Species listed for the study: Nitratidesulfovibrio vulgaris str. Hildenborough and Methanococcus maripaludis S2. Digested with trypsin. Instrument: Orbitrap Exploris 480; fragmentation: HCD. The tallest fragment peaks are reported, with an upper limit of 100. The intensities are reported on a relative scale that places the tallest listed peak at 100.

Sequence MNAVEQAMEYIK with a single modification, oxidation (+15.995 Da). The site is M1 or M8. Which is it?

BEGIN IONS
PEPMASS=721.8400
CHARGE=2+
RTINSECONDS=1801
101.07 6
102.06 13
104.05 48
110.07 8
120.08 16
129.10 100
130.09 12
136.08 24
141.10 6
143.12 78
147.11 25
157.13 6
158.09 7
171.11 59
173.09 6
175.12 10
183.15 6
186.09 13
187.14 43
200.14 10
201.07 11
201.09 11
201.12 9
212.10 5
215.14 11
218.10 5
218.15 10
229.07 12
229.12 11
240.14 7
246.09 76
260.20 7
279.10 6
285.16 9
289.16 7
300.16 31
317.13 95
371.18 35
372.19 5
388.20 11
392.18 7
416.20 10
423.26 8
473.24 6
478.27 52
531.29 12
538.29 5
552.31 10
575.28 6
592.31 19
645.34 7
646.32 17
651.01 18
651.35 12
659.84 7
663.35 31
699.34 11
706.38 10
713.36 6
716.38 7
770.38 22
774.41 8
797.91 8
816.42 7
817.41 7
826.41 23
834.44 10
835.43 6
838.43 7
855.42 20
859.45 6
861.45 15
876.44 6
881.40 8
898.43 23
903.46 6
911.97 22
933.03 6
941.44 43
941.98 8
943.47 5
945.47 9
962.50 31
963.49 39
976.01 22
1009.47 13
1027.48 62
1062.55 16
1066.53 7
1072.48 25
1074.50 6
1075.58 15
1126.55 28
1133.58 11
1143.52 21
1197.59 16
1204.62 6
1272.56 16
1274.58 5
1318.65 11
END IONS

The site that agrees with b2+ at 246.09, b3+ at 317.13 and y8+ at 1027.48 is M8 and not M1. The modification lies on M8, hence MNAVEQAM[Oxidation]EYIK.

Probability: 99%
Matched peaks: y1-H2O+ 129.10, b3+ 317.13, b2+ 246.09, y8+ 1027.48, immonium M 104.05, y8-CH4SO+ 963.49, internal AVE 300.16, y9+ 1126.55, y1+ 147.11, immonium Y 136.08, y7+ 898.43, y6+ 770.38, y10+ 1197.59, y9-CH4SO+ 1062.55, y8-H2O+ 1009.47, immonium E 102.06, y1-NH3+ 130.09, b2-NH3+ 229.07, y10-CH4SO+ 1133.58, a4+ 388.20, y5+ 699.34, b4+ 416.20, y6-CH4SO+ 706.38, y4+ 552.31, internal NAV 285.16, y3+ 423.26, y7-NH3+ 881.40, y2+ 260.20, immonium Q 101.07, a2+ 218.10